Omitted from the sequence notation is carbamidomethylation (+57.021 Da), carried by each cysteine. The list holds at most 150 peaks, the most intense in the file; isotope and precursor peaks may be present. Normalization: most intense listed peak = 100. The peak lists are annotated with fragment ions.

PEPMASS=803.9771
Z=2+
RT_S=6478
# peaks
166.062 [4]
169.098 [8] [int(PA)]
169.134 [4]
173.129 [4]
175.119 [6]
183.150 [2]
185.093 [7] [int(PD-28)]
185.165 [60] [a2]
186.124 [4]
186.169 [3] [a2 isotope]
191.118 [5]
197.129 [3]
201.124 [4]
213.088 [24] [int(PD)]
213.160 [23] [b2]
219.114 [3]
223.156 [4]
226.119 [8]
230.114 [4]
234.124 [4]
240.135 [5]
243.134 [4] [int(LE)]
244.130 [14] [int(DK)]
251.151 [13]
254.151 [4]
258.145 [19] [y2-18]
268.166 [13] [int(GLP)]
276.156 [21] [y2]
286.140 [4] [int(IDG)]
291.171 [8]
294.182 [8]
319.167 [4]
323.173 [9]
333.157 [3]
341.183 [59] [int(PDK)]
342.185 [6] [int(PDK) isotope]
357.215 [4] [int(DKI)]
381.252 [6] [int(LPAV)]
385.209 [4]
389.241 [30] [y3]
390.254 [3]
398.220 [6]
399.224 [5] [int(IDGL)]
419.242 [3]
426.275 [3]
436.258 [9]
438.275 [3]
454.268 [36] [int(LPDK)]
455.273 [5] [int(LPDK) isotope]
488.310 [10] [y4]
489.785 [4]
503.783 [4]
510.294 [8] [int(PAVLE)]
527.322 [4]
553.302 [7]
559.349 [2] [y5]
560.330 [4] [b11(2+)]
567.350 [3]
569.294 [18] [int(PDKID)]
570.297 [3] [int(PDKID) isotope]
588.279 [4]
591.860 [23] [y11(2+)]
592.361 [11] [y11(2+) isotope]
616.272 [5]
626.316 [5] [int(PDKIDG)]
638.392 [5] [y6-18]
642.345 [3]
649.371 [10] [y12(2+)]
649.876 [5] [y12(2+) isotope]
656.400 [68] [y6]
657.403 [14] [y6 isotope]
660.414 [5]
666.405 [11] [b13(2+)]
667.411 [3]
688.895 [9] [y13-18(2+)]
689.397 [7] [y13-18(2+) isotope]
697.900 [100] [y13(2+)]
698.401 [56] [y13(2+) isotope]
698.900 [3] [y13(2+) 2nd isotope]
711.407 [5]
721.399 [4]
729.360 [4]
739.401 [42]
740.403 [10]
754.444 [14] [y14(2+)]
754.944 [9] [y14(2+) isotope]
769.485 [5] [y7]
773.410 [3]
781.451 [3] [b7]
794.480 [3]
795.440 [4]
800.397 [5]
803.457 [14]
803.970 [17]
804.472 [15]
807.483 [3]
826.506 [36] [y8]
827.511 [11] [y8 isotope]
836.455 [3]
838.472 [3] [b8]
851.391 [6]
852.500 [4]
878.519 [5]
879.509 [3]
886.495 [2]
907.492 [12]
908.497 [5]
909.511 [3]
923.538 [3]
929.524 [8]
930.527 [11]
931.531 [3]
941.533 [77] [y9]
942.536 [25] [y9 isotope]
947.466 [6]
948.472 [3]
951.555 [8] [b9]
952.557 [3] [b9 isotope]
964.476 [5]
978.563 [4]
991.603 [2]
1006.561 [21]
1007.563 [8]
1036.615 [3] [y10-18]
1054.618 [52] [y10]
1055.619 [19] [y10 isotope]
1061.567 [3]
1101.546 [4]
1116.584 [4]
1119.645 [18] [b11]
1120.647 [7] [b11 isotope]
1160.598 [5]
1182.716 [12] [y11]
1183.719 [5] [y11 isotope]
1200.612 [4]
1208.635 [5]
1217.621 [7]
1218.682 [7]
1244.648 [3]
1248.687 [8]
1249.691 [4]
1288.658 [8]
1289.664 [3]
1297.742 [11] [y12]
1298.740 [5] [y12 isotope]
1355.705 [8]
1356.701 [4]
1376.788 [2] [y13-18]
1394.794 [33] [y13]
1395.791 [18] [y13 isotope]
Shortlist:
#1 VLPDKIDGLPAVLEK: high
Mods: none
Precursor error: +3.4 ppm
Backbone bonds with an ion: 13 of 14
Neutral mass: 1605.940 Da
Peptide ends: one end was not made by the enzyme
Residues whose order the peaks leave open: E14-K15

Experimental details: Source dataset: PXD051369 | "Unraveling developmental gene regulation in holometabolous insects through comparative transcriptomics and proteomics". The sample was sourced from Bombyx mori. Sample conditions: material: whole animal; time: pupa, day 3 post-pupation; stage: pupa. enzyme=trypsin. Acquisition details: instrument Orbitrap Exploris 480, fragmentation HCD.